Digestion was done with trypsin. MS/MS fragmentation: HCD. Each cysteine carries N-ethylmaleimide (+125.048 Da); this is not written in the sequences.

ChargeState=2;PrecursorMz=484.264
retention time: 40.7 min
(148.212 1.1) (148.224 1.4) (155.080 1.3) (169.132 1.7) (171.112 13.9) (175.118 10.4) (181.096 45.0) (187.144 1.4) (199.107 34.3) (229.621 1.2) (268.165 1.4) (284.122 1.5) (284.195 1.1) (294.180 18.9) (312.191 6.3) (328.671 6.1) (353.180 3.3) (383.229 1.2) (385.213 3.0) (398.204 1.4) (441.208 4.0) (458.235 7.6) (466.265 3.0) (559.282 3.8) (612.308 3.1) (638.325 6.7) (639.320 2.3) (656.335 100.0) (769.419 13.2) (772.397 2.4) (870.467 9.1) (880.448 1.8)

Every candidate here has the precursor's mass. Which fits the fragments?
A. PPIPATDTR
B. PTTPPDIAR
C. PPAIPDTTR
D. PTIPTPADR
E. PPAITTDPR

It's D: PTIPTPADR. How many b and y ions match? 2 for A, 5 for B, 2 for C, 11 for D and 2 for E.

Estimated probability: 0.99
Fragment ions: a2 171.112; y1 175.118; b2-18 181.096; b2 199.107; y4^2 229.621; internal PAD 284.122; a3 284.195; b3-18 294.180; b3 312.191; y6^2 328.671; y7^2 385.213; y4-17 441.208; y4 458.235; y5 559.282; y6-18 638.325; y6 656.335; y7 769.419; y8 870.467